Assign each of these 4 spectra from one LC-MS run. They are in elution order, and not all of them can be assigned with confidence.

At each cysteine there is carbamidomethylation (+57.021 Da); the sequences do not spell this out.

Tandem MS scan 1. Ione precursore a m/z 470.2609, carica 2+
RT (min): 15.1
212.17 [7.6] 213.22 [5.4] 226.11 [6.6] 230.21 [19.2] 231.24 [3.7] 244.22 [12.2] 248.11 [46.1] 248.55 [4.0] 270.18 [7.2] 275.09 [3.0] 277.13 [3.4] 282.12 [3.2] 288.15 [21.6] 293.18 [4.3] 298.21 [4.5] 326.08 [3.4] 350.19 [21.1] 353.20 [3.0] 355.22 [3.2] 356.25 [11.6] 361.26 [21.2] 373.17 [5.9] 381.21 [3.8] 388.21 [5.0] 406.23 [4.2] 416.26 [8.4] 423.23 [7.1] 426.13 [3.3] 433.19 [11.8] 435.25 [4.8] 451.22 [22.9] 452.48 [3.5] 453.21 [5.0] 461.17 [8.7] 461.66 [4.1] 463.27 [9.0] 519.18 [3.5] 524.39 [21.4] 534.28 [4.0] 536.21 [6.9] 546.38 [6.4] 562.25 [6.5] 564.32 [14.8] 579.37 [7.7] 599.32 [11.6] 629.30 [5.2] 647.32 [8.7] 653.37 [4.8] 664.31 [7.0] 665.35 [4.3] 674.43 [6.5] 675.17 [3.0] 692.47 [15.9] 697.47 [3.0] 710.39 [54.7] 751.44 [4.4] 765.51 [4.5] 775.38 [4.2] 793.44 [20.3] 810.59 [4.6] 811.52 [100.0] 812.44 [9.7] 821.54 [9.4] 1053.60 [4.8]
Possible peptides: {"KTGEYLTK": 0.99}
Backbone bonds with an ion: 7 of 7
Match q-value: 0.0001
Residues whose order the peaks leave open: none
Marked peaks: b2-H2O (212.17); b2 (230.21); y2 (248.11); b3-NH3 (270.18); y3 (361.26); y7^2+ (406.23); b4 (416.26); precursor-H2O^2+ (461.17); y4 (524.39); b5-NH3 (562.25); b5 (579.37); y5 (653.37); b6-H2O (674.43); b6 (692.47); y6 (710.39); a7 (765.51); b7-H2O (775.38); b7 (793.44); y7 (811.52); y7 isotope (812.44)

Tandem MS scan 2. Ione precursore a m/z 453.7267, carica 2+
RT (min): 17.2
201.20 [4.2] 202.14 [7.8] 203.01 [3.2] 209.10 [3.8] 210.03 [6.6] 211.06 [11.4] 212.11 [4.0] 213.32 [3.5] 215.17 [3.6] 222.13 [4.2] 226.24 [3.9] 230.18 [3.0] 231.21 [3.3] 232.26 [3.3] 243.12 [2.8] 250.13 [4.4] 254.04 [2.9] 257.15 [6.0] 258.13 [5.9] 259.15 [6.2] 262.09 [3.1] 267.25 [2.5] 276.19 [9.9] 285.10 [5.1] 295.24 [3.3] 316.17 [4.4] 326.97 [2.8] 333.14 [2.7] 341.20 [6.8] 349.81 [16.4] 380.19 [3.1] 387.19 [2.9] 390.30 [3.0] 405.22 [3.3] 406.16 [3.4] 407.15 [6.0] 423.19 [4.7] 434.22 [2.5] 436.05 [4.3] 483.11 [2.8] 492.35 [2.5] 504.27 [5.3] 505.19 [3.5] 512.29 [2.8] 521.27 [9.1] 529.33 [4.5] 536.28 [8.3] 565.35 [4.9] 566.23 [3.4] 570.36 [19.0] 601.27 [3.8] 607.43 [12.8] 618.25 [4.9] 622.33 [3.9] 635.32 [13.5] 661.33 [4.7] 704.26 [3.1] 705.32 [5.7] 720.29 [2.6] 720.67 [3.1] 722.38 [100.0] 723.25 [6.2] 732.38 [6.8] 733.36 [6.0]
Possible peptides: {"ALSNNMTR": 0.98}
Backbone bonds with an ion: 6 of 7
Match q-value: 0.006
Residues whose order the peaks leave open: A1-L2
Marked peaks: y2-NH3 (259.15); y2 (276.19); y3 (407.15); y4-NH3 (504.27); y4 (521.27); y5-NH3 (618.25); y5 (635.32); y6-NH3 (705.32); y6 (722.38); y6 isotope (723.25); b7 (732.38)

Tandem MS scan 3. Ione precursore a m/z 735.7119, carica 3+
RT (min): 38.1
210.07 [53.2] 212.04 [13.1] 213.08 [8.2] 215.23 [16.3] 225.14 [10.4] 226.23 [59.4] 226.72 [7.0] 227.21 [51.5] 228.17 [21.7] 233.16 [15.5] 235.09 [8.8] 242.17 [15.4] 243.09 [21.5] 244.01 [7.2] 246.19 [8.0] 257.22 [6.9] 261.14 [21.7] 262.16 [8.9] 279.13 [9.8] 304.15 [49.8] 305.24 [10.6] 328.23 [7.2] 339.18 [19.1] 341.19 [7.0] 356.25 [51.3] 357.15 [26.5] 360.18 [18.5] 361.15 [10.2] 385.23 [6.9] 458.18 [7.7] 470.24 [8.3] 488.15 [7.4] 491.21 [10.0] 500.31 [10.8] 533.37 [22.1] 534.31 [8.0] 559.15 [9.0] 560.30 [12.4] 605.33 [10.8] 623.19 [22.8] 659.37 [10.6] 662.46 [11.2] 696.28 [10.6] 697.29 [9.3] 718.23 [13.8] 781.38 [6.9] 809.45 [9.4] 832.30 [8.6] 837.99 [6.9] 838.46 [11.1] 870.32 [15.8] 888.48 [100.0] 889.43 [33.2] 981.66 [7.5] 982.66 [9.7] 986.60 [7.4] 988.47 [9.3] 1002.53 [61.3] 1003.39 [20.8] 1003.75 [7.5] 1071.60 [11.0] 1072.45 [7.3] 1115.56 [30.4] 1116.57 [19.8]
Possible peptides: {"KLPKPYVMLFDLHGM(+15.99)DER": 0.80, "KLPKPYVM(+15.99)LFDLHGMDER": 0.05, "anything else": 0.15}
Localization is not certain.
Marked peaks for the leading candidate: y3^2+ (210.07); b2 (242.17); y2 (304.15); b3 (339.18); y5 (623.19); b7-NH3 (809.45); y14^2+ (870.32); y16^2+ (982.66); y8 (988.47)

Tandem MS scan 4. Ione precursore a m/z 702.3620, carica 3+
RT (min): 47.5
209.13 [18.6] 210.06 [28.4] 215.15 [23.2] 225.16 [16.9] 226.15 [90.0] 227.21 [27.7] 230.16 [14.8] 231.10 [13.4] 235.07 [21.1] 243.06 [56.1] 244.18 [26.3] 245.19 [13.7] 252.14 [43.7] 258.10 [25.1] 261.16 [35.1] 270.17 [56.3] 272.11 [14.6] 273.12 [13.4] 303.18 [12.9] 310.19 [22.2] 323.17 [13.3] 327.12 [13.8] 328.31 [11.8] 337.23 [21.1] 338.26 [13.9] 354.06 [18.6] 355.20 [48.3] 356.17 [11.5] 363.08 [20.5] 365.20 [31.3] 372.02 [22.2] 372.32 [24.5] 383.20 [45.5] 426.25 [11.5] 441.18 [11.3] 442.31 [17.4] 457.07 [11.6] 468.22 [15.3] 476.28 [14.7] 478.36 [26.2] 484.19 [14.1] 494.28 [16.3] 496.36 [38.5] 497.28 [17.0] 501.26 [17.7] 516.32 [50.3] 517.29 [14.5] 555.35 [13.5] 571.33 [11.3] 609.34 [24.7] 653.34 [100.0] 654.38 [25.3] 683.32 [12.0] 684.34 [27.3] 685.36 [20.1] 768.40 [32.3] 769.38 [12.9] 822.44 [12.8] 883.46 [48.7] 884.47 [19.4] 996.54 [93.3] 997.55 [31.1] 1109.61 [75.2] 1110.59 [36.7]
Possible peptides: {"(+42.01)-SNQEPATILLIDDHPMLR": 0.99}
Backbone bonds with an ion: 5 of 17
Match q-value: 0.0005
Residues whose order the peaks leave open: S1-Q3, P5-D12, P15-R18
Marked peaks: b2-H2O (226.15); y2-H2O (270.17); b3-NH3 (355.20); b3-NH3 isotope (356.17); b3 (372.32); y7^2+ or b8^2+ (442.31); b4-NH3 (484.19); b4 (501.26); y4 (516.32); y4 isotope (517.29); y9^2+ or b10^2+ (555.35); y5 (653.34); y5 isotope (654.38); y6 (768.40); y6 isotope (769.38); y7 or b8 (883.46); y8 or b9 (996.54); y9 or b10 (1109.61)

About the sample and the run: The proteins were cleaved with trypsin. The technique used to fragment the peptides was HCD. Expect fragment mass errors of up to 0.5 m/z.